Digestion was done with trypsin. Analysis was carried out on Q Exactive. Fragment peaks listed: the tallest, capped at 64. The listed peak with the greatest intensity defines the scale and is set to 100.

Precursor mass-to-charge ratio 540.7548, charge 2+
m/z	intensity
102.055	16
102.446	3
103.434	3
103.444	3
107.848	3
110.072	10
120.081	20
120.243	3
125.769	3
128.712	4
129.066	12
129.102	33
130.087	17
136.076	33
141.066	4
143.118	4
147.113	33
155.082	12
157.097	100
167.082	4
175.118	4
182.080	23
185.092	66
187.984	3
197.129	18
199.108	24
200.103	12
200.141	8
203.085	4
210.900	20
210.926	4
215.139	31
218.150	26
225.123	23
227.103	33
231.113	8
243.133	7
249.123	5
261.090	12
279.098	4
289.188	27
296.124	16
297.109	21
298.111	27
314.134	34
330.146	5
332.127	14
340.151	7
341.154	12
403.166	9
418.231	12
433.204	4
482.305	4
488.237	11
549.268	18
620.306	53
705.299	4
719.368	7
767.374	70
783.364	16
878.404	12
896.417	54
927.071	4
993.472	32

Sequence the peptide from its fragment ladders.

From precursor m/z 540.7548 and charge 2+, the neutral mass comes to 1079.495 Da.

y ladder, read from the C-terminal end, beginning with water plus a proton (19.018):
y1 147.113: +128.095 = K
y2 218.150: +71.037 = A
y3 289.188: +71.038 = A
y4 418.231: +129.043 = E
y5 549.268: +131.037 = M
y6 620.306: +71.038 = A
y7 767.374: +147.068 = F
y8 896.417: +129.043 = E
y9 993.472: +97.055 = P
Between the last y ion and the whole peptide (MH+): 87.03 = S

b series read N-terminus first; origin at a proton (1.007):
b2 185.092: +184.085 = tentatively P + S, order unknown
b3 314.134: +129.042 = E

Peptide matched to the spectrum: SPEFAMEAAK, computed mass 1079.496 Da.

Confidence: very high
Fragment assignments: y1+ = 147.113; y2+ = 218.150; y3+ = 289.188; y4+ = 418.231; y5+ = 549.268; y6+ = 620.306; y7+ = 767.374; y8+ = 896.417; y9+ = 993.472; b2+ = 185.092; b3+ = 314.134; y1-H2O+ = 129.102; y1-NH3+ = 130.087; y2-H2O+ = 200.141; y8-H2O+ = 878.404; y9-H2O++ = 488.237; b2-H2O+ = 167.082; b3-H2O+ = 296.124; a2+ = 157.097; int PE-CO = 199.108; int AM = 203.085; int PE = 227.103; int ME = 261.090; int AME = 332.127; int AMEA = 403.166; imm(E) = 102.055; imm(F) = 120.081